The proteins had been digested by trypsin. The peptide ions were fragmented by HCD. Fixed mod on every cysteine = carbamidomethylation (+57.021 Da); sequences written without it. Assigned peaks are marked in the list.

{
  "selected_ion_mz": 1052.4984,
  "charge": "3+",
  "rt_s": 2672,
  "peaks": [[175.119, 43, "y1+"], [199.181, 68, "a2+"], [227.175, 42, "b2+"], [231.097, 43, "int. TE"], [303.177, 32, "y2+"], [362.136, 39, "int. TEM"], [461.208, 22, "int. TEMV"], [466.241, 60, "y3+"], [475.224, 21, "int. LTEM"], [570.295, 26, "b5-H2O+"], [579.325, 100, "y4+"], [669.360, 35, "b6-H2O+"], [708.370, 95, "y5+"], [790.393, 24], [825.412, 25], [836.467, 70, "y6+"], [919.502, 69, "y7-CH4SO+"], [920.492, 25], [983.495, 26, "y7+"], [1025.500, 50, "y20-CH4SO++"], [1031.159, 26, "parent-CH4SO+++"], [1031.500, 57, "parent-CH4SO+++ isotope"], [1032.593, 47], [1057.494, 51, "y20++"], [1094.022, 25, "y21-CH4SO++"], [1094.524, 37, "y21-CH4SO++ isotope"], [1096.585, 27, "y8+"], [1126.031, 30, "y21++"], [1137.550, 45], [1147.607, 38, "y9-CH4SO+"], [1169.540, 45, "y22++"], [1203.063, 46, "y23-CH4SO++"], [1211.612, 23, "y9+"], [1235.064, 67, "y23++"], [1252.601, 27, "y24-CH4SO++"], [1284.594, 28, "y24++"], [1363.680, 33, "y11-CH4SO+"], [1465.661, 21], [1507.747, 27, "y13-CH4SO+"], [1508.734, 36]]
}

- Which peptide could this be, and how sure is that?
  LLTEMVMSHSQGGAAAGSSEDLM(ox)KELYQR
Est. probability: 99%

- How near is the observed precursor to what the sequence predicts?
  The calculated m/z comes out at 1052.4984, for an error of 0.0 ppm.

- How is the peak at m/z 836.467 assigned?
  m/z 836.467 is due to y6+, that is, the last 6 residues (KELYQR), charge 1+.

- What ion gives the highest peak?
  Identity of m/z 579.325: y4+ - the last 4 residues (LYQR), charge 1+.

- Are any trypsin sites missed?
  No cut occurred after K24, so the count is 1.